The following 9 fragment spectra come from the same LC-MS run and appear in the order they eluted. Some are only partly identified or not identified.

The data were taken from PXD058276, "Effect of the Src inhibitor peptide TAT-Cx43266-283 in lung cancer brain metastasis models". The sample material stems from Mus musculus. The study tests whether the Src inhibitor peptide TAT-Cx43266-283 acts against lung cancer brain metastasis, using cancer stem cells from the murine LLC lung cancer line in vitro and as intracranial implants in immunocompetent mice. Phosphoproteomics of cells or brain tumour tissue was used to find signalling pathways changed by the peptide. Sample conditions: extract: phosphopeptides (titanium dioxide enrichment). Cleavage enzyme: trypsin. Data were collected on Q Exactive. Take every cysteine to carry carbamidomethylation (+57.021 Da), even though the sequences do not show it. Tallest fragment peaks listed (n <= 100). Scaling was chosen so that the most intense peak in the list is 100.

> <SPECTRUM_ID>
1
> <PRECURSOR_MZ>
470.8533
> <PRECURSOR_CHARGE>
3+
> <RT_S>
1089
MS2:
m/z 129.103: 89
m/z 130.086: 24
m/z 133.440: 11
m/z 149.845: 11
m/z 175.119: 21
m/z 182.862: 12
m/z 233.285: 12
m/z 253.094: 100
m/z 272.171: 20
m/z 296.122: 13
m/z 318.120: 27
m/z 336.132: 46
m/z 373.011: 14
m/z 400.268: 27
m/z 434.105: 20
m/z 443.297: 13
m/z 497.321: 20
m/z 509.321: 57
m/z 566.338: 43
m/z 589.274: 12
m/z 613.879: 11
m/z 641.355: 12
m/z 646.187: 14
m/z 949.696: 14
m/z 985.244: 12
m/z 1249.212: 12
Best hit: HDT[Phospho]PDTS[Phospho]PPRK - 0.95
PTMs: phosphorylation on T3 and phosphorylation on S7
Precursor mass error: +0.2 ppm
Observed mass: 1409.538 Da
Peak identities: b2+ (253.094), y1-H2O+ (129.103), b3-H3PO4+ (336.132), y5-H3PO4+ (566.338), y3+ (400.268), y1-NH3+ (130.086), b3+ (434.105), y4+ (497.321), b5+ (646.187)

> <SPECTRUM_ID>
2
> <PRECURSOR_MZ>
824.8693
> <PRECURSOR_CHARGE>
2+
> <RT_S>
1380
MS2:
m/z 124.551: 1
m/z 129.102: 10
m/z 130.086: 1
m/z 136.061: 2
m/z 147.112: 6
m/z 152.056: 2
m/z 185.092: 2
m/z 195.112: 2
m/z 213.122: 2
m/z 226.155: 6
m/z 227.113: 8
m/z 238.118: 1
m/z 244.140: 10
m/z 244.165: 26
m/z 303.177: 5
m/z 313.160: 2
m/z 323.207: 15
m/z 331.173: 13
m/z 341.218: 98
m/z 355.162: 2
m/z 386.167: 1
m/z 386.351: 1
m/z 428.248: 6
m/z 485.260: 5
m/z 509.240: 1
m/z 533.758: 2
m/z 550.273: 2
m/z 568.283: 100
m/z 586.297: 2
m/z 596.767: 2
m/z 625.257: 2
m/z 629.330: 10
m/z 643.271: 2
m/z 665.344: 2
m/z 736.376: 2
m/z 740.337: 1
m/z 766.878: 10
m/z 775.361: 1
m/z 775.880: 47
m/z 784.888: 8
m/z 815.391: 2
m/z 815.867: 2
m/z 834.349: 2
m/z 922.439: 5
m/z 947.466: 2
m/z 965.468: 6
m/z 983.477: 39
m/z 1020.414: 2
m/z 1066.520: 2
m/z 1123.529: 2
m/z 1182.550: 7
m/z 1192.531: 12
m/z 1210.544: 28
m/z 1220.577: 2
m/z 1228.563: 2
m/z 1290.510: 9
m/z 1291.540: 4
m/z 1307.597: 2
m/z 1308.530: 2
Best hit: SRSPGT[Phospho]PAGEGSGSPPK - 0.98
PTMs: phosphorylation on T6
Precursor mass error: -0.8 ppm
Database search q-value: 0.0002
Observed mass: 1647.724 Da
Peak identities: b6-H3PO4+ (568.283), y3+ (341.218), parent-H3PO4++ (775.880), y11+ (983.477), b14-H3PO4+ (1210.544), y2+ (244.165), y3-H2O+ (323.207), b3+ (331.173), b2+ (244.140), y1-H2O+ (129.102), y7+ (629.330), b14-H2O+ (1290.510), b2-NH3+ (227.113), y2-H2O+ (226.155), y1+ (147.112), y4+ (428.248), y11-H2O+ (965.468), a3+ (303.177), b10-H3PO4+ (922.439), int(PP) (195.112), y9+ (815.391), parent-H2O++ (815.867), b8-H3PO4+ (736.376), b14+ (1308.530), y14-H3PO4+ (1220.577), y12-H3PO4+ (1066.520), b3-H2O+ (313.160), b10+ (1020.414), int(SP) (185.092), b8+ (834.349), b15-H3PO4+ (1307.597), b7-H3PO4+ (665.344), int(PAGE) (355.162), y1-NH3+ (130.086)

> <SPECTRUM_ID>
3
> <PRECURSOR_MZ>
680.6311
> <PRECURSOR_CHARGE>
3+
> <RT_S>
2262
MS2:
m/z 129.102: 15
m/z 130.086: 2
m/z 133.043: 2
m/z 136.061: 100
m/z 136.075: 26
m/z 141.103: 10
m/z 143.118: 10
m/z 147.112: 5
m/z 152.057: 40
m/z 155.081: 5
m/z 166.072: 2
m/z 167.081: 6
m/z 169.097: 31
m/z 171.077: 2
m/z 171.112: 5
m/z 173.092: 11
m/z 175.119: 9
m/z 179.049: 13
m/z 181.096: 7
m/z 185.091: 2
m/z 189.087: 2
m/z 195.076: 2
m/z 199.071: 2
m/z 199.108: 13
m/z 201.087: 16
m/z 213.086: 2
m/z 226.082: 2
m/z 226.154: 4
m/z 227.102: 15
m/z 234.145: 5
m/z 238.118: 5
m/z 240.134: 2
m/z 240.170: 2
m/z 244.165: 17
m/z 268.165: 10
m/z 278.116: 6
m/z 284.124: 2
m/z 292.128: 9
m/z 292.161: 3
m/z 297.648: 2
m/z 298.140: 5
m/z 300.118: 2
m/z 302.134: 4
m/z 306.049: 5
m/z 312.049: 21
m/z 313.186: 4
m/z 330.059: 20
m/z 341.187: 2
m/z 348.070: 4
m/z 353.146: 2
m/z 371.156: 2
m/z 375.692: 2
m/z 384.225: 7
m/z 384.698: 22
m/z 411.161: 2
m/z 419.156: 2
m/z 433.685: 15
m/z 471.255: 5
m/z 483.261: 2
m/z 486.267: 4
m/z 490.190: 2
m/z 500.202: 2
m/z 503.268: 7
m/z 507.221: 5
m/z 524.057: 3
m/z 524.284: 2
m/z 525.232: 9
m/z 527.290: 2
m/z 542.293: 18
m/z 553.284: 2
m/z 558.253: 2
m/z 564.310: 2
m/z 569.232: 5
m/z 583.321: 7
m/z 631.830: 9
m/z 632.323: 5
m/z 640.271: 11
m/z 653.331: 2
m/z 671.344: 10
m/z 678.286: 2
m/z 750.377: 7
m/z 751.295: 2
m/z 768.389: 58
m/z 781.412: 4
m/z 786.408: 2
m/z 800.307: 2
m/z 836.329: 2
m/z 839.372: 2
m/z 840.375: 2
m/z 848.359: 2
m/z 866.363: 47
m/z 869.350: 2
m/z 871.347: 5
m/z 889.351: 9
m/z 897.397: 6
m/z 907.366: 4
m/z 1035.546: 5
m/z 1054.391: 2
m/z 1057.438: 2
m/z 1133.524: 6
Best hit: AETSESSGSAPAVPEASAS[Phospho]PK - 0.99
PTMs: phosphorylation on S19
Precursor mass error: -0.9 ppm
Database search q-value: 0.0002
Observed mass: 2038.871 Da
Peak identities: y8-H3PO4+ (768.389), y8+ (866.363), y8-H3PO4++ (384.698), y6-H3PO4+ (542.293), y2+ (244.165), b2+ (201.087), y1-H2O+ (129.102), y8++ (433.685), y6+ (640.271), a2+ (173.092), y7-H3PO4+ (671.344), int(PAV) (268.165), b10-H2O+ (889.351), y4-H3PO4+ (384.225), y11+ (1133.524), y1+ (147.112), y5+ (569.232), y11-H3PO4+ (1035.546), y5-H3PO4+ (471.255), int(PEA) (298.140), b3+ (302.134), b10+ (907.366), y2-H2O+ (226.154), y3-H3PO4+ (313.186), y7-H2O+ (751.295), b4-H2O+ (371.156), b5-H2O+ (500.202), y8-H2O+ (848.359), b12-H2O+ (1057.438), y1-NH3+ (130.086), y3+ (411.161), b3-H2O+ (284.124), y11-H2O++ (558.253), int(APA) (240.134), b9+ (836.329)

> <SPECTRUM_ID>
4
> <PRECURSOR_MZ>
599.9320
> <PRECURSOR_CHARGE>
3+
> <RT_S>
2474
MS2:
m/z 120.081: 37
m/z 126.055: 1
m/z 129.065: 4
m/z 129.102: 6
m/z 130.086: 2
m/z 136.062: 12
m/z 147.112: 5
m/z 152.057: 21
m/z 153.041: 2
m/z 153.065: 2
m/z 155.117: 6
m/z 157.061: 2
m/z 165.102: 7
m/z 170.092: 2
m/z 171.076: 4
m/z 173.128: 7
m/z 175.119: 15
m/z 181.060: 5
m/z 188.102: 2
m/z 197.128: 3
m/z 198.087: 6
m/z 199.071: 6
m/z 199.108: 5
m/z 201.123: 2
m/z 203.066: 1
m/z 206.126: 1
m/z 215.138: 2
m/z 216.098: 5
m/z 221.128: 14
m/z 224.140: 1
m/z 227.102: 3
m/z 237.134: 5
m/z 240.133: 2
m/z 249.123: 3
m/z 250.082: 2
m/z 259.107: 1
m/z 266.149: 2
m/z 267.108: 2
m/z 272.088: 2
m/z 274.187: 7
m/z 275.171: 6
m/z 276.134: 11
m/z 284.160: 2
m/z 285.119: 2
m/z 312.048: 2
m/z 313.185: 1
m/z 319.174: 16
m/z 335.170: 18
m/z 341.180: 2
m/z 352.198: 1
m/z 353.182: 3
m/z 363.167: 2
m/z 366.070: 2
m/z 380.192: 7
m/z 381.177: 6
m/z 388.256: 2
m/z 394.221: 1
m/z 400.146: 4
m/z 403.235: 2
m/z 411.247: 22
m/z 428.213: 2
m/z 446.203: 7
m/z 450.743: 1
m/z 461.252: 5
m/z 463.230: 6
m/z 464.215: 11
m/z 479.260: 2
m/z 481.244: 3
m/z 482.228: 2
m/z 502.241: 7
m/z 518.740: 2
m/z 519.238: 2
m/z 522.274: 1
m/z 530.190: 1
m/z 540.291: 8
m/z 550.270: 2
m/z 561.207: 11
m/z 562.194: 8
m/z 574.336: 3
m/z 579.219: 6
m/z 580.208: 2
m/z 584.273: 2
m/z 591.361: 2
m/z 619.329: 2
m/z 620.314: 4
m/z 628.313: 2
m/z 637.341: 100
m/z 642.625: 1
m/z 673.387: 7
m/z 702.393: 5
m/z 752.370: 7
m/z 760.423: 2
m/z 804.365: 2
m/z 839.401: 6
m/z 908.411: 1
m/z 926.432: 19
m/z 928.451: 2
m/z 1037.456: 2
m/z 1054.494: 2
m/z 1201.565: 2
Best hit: QSS[Phospho]LTFQSSDPEHVR - 0.95
PTMs: phosphorylation on S3
Precursor mass error: +0.6 ppm
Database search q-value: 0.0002
Observed mass: 1796.774 Da
Peak identities: y5+ (637.341), F immonium (120.081), y3+ (411.247), y8+ (926.432), y5++ (319.174), y1+ (175.119), int(TF-CO) (221.128), int(TFQS) (464.215), int(FQ) (276.134), y4+ (540.291), y2+ (274.187), y6+ (752.370), int(PEHV) (463.230), y7+ (839.401), b5-H2O+ (579.219), b2-NH3+ (199.071), b2-H2O+ (198.087), b2+ (216.098), int(PE-CO) (199.108), int(HV) (237.134), y5-NH3+ (620.314), int(PE) (227.102), int(LT-H2O) (197.128), int(TF) (249.123), int(LT) (215.138), int(FQS) (363.167), b3-NH3+ (366.070), y9+ (1054.494), int(EH) (267.108), y9-NH3++ (519.238), b3-H3PO4+ (285.119), a2+ (188.102), y5-H2O+ (619.329), y9-NH3+ (1037.456), y9-H2O++ (518.740), y10+ (1201.565), y4-H2O+ (522.274), y3++ (206.126), y3-NH3+ (394.221), int(SD) (203.066)

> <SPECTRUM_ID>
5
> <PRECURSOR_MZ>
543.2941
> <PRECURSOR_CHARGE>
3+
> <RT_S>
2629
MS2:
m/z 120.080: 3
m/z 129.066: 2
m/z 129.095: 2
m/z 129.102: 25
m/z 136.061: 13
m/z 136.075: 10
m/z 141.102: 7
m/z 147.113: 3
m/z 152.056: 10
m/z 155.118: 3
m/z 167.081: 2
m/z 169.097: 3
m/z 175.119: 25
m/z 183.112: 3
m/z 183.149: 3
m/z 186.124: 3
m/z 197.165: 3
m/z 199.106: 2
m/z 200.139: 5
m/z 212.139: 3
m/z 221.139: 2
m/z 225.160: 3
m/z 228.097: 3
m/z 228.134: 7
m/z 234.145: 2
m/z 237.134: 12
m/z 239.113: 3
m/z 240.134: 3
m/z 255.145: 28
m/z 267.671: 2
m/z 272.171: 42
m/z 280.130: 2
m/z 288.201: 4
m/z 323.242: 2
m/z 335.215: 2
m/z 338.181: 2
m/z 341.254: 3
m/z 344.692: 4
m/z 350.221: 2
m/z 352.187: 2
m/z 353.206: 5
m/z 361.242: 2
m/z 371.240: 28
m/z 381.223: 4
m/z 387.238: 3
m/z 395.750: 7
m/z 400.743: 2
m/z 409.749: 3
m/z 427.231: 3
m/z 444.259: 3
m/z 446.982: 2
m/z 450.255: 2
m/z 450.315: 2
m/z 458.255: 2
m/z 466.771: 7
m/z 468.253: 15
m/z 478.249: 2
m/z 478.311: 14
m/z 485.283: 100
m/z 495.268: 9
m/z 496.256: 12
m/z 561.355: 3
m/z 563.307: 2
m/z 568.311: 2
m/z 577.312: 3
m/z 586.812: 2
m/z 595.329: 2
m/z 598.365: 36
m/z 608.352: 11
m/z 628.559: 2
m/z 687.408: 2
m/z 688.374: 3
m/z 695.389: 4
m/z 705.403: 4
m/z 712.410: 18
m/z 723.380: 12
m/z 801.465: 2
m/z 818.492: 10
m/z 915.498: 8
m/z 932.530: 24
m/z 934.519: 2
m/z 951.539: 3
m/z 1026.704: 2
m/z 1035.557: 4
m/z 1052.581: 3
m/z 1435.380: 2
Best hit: KLVHTGS[Phospho]LNINVPR - 0.80 or KLVHT[Phospho]GSLNINVPR - 0.20
Localization is not certain.
Observed mass: 1626.860 Da
Peak identities under the best match: y4+ (485.283), y2+ (272.171), y5+ (598.365), y3+ (371.240), y2-NH3+ (255.145), y1+ (175.119), b9-H3PO4+ (932.530), y6+ (712.410), y4-NH3+ (468.253), b4+ (478.311), int(VH) (237.134), b8-H3PO4+ (818.492), b9-H3PO4++ (466.771), int(LN) (228.134), b7-H3PO4++ (353.206), int(LN-CO) (200.139), b7-H3PO4+ (705.403), y6-NH3+ (695.389), y9-H3PO4+ (951.539), y3++ (186.124), y10-H3PO4+ (1052.581), int(HT) (239.113), b3+ (341.254), b2-NH3+ (225.160), b8-H3PO4++ (409.749), b5-H2O+ (561.355), int(VHT) (338.181), int(LVH) (350.221), y11-H3PO4++ (595.329), b3-H2O+ (323.242), a4+ (450.315)

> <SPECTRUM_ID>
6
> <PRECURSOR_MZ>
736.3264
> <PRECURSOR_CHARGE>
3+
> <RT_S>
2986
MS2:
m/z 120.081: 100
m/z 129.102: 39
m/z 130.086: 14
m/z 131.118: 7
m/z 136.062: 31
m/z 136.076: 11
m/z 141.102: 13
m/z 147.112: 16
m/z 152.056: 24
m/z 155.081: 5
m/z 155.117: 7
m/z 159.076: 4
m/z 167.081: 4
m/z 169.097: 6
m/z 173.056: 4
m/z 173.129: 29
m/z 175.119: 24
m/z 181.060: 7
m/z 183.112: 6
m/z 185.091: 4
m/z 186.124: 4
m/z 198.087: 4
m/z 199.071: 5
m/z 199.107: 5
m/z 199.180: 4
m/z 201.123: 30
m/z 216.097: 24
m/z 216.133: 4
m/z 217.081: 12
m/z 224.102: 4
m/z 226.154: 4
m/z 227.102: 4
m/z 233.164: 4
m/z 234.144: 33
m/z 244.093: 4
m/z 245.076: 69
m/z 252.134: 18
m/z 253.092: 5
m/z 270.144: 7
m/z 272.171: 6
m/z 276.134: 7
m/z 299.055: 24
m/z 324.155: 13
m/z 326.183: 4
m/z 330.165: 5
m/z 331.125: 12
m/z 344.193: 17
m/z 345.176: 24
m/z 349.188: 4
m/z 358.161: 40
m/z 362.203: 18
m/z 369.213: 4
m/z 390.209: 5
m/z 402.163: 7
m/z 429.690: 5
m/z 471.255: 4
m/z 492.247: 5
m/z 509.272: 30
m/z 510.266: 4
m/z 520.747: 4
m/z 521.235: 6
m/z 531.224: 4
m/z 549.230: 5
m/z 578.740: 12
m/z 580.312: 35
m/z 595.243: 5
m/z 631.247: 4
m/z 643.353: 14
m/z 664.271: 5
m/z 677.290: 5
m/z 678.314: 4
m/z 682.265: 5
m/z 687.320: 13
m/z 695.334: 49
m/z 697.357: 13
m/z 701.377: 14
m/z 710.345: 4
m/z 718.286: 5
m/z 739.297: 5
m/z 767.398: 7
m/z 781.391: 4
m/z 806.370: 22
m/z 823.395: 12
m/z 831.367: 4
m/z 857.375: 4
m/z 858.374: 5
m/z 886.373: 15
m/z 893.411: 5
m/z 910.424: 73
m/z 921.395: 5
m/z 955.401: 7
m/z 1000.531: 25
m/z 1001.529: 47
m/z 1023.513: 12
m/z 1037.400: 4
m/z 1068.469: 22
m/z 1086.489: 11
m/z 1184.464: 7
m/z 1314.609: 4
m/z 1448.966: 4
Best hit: LSS[Phospho]VSSHDSGFISQDAFQSK - 0.35 or LSSVS[Phospho]SHDSGFISQDAFQSK - 0.30 or LSSVSS[Phospho]HDSGFISQDAFQSK - 0.15 or LSSVSSHDS[Phospho]GFISQDAFQSK - 0.10
Localization is not certain.
Observed mass: 2205.957 Da
Peak identities under the best match: F immonium (120.081), y8+ (910.424), y6+ (695.334), y1-H2O+ (129.102), y5+ (580.312), y2+ (234.144), y4+ (509.272), b2+ (201.123), a2+ (173.129), int(SQ) (216.097), y3-NH3+ (345.176), y7-NH3+ (806.370), y3+ (362.203), y3-H2O+ (344.193), y1+ (147.112), y1-NH3+ (130.086), y7+ (823.395), y9+ (1023.513), int(SQD) (331.125), b11-H3PO4+ (1086.489), b3-H3PO4+ (270.144), int(FQ) (276.134), int(SQDA) (402.163), b11+ (1184.464), b2-H2O+ (183.112), int(HD) (253.092), y4-NH3+ (492.247), y8-NH3+ (893.411), y12+ (1314.609), y2-H2O+ (216.133), b10+ (1037.400), y6-NH3+ (678.314), int(QD) (244.093), b4-H3PO4+ (369.213), int(SQ-H2O) (198.087)

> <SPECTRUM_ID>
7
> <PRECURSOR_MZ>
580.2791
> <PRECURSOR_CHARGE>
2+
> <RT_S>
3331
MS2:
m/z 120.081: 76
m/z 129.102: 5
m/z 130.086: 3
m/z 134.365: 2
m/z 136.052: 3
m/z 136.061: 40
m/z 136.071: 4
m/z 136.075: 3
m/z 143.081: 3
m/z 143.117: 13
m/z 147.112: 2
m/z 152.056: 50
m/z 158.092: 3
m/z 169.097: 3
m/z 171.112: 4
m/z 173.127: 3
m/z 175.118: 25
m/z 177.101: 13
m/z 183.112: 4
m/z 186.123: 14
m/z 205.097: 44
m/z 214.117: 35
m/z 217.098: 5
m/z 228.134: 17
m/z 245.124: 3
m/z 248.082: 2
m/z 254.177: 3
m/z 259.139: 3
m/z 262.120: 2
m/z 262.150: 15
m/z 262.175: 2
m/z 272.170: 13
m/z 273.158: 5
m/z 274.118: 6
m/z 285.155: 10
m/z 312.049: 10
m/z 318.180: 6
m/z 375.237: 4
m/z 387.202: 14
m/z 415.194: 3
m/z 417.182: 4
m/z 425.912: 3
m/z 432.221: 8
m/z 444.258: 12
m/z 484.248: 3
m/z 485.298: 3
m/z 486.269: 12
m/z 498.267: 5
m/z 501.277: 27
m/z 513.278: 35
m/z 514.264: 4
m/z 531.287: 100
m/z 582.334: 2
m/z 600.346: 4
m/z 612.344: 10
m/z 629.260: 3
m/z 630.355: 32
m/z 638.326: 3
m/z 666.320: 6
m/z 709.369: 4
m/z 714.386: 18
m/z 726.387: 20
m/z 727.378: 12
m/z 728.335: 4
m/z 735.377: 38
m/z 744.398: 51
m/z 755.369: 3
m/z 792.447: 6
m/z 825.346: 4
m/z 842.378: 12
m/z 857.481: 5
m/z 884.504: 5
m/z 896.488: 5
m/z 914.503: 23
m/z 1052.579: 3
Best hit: FGLNVSS[Phospho]ISR - 0.85 or FGLNVS[Phospho]SISR - 0.10
Localization is not certain.
PTMs: phosphorylation on S7
Precursor mass error: +0.2 ppm
Observed mass: 1158.544 Da
Peak identities under the best match: b5+ (531.287), F immonium (120.081), y7-H3PO4+ (744.398), b2+ (205.097), b5-H2O+ (513.278), int(NV) (214.117), y6-H3PO4+ (630.355), y1+ (175.118), y9-H3PO4+ (914.503), int(LN) (228.134), y2+ (262.150), int(NV-CO) (186.123), a2+ (177.101), int(GL-CO) (143.117), y4-H3PO4+ (444.258), y7+ (842.378), int(GLN) (285.155), b4+ (432.221), b3+ (318.180), y8-H3PO4+ (857.481), int(GL) (171.112), b5-NH3+ (514.264), y3+ (375.237), y7-NH3+ (825.346), y6+ (728.335), y2-NH3+ (245.124), y5+ (629.260), b4-NH3+ (415.194), y1-NH3+ (158.092)

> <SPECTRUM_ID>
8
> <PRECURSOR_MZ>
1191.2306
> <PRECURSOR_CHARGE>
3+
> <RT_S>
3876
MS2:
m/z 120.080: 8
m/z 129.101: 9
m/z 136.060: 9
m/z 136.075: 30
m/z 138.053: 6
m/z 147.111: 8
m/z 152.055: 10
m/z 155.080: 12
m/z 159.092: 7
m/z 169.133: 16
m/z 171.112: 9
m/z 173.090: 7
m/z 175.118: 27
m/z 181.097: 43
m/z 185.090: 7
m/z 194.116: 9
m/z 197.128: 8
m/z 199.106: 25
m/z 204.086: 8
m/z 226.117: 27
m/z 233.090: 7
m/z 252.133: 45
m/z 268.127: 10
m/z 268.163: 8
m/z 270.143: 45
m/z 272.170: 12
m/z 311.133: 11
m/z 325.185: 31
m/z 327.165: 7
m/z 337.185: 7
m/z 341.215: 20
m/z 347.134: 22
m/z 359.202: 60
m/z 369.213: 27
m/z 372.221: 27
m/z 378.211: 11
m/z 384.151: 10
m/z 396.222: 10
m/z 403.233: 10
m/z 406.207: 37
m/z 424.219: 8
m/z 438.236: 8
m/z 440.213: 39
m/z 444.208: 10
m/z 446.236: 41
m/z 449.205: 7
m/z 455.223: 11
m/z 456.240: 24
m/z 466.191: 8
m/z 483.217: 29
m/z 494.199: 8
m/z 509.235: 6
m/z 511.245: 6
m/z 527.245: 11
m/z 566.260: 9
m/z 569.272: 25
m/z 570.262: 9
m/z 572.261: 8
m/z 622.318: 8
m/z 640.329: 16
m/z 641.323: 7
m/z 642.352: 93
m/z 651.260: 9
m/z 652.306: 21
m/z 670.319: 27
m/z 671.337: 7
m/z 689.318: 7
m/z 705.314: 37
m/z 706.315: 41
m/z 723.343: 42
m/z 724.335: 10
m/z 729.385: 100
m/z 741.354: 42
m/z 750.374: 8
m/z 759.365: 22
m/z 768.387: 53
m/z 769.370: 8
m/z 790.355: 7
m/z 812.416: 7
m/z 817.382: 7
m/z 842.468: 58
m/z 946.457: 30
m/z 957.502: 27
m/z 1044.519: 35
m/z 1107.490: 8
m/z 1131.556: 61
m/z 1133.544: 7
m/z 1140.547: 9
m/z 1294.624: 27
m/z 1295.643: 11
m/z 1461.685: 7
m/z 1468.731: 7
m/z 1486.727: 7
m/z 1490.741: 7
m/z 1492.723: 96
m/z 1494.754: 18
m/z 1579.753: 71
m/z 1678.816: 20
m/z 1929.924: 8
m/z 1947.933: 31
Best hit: SS[Phospho]PGLYTAPVQDSLQPTAVSPTYSSDISPVSPSR - 0.55 or SSPGLYT[Phospho]APVQDSLQPTAVSPTYSSDISPVSPSR - 0.20 or S[Phospho]SPGLYTAPVQDSLQPTAVSPTYSSDISPVSPSR - 0.20
Localization is not certain.
Observed mass: 3570.670 Da
Peak identities under the best match: y7+ (729.385), y14+ (1492.723), y6+ (642.352), y15+ (1579.753), y11+ (1131.556), y3+ (359.202), y8+ (842.468), int(TAP-H2O) (252.133), int(TAP) (270.143), y4+ (446.236), int(PVQD) (440.213), y10+ (1044.519), int(PVQ) (325.185), y19+ (1947.933), Y immonium (136.075), y1+ (175.118), y9+ (957.502), y12+ (1294.624), int(TAPV) (369.213), int(PTAVS) (456.240), b8-H3PO4+ (759.365), y16+ (1678.816), int(PVQDSL) (640.329), int(PVQDS) (527.245), b4-H3PO4+ (311.133), int(APVQ) (396.222), int(QDSL) (444.208), int(PTYSSD) (651.260), y19-H2O+ (1929.924), b5-H3PO4+ (424.219), int(PGL) (268.163), int(QPT) (327.165)

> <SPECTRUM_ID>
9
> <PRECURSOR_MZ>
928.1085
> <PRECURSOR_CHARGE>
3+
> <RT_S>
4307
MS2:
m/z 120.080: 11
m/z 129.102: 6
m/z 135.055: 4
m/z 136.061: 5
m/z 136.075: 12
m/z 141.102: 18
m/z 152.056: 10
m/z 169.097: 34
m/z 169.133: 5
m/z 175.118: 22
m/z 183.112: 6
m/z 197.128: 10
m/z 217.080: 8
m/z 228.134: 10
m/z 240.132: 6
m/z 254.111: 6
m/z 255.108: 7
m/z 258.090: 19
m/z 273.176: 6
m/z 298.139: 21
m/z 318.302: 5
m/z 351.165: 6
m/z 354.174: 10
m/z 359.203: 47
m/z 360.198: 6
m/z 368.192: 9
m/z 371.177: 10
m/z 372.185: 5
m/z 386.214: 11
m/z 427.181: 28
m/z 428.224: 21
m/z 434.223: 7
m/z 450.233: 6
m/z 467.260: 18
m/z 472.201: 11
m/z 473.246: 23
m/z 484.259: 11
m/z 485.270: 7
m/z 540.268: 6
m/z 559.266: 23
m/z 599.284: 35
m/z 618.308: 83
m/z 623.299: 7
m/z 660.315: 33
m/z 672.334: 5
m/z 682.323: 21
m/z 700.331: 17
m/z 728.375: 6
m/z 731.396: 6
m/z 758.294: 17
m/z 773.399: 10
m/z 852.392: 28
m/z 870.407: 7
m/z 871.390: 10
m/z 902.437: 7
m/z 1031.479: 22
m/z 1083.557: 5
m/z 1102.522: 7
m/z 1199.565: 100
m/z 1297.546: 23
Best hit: LNGTVPCLLDTSTIPAEELTMS[Phospho]PSR - 0.98
PTMs: phosphorylation on S22
Precursor mass error: +2.5 ppm
Observed mass: 2781.304 Da
Peak identities: y11-H3PO4+ (1199.565), y3+ (359.203), int(PCLLD) (599.284), int(PA) (169.097), y6-H3PO4+ (660.315), y23+++ (852.392), y7-H2O++ (427.181), y5-H3PO4+ (559.266), y11+ (1297.546), y1+ (175.118), y9-H3PO4+ (1031.479), int(PAE) (298.139), y4-H3PO4+ (428.224), int(PC) (258.090), int(PA-CO) (141.102), b5-H2O+ (467.260), int(PCLLDT) (700.331), y6+ (758.294), int(PCLL) (484.259), int(PCL) (371.177), int(VP) (197.128), y7-H3PO4+ (773.399), b2+ (228.134), b4-H2O+ (368.192), int(DT) (217.080), y10-H3PO4+ (1102.522), y8-H3PO4+ (902.437), b5+ (485.270), int(PAEEL) (540.268), b10+ (1083.557), int(VP-CO) (169.133), int(NGTV) (372.185)